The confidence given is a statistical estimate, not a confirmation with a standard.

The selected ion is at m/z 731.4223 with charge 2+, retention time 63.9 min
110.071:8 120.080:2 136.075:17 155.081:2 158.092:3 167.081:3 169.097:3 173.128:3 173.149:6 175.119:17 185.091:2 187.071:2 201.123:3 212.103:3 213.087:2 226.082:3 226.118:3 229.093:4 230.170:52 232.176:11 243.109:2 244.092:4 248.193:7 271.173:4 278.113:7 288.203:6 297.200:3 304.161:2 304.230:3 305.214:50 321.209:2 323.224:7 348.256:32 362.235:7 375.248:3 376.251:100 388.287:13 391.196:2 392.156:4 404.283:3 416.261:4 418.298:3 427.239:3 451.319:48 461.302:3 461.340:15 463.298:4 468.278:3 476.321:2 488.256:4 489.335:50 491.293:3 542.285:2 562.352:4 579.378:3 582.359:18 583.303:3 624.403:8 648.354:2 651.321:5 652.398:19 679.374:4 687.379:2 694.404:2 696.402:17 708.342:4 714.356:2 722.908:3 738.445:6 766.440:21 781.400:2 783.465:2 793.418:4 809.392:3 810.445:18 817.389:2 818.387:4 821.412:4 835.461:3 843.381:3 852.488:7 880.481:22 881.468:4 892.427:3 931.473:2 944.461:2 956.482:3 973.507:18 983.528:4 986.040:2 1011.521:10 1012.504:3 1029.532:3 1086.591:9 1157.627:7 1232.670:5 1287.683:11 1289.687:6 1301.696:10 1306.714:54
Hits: {"[TMTpro]-AIYNNMK[TMTpro]": "confident, 99%"}
Share of listed intensity explained: 57%
Observed mass: 1460.830 Da
Annotation: 451.319 = y1, 582.359 = y2, 696.402 = y3, 810.445 = y4, 973.507 = y5, 1086.591 = y6, 376.251 = b1, 489.335 = b2, 652.398 = b3, 766.440 = b4, 880.481 = b5, 1011.521 = b6, 679.374 = y3-17, 793.418 = y4-17, 956.482 = y5-17, 348.256 = a1, 461.340 = a2, 624.403 = a3, 738.445 = a4, 852.488 = a5, 983.528 = a6, 722.908 = parent-17^2, 229.093 = int. NN, 278.113 = int. YN, 391.196 = int. IYN, 392.156 = int. YNN, 136.075 = imm(Y), 305.214 = whole tag

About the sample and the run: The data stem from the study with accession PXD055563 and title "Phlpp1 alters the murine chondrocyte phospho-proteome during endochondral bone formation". organism=Mus musculus. Sample conditions: material: chondrocytes; extract: total protein (unenriched); fraction: 03. Proteolytic enzyme: trypsin. The mass spectrometer used for acquisition was Orbitrap Fusion Lumos.